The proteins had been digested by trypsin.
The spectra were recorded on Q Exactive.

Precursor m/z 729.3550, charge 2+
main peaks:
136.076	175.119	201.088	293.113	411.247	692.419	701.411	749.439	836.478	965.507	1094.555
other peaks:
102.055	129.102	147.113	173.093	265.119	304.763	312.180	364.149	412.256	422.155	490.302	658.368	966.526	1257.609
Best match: AEYEESGPAIVHR 99%
Molecular formula: C63H96N18O22
Error: +0.5 ppm
Share of listed intensity explained: 72%
Observed mass: 1456.695 Da
Residues whose order the peaks leave open: A1-E2, P8-I10
Identified fragments: {"y1": 175.119, "y2": 312.180, "y3": 411.247, "y6": 692.419, "y7": 749.439, "y8": 836.478, "y9": 965.507, "y10": 1094.555, "y11": 1257.609, "b2": 201.088, "b3": 364.149, "a2": 173.093, "int(EY-CO)": 265.119, "int(EY)": 293.113, "int(EYE)": 422.155, "immonium E": 102.055, "immonium Y": 136.076}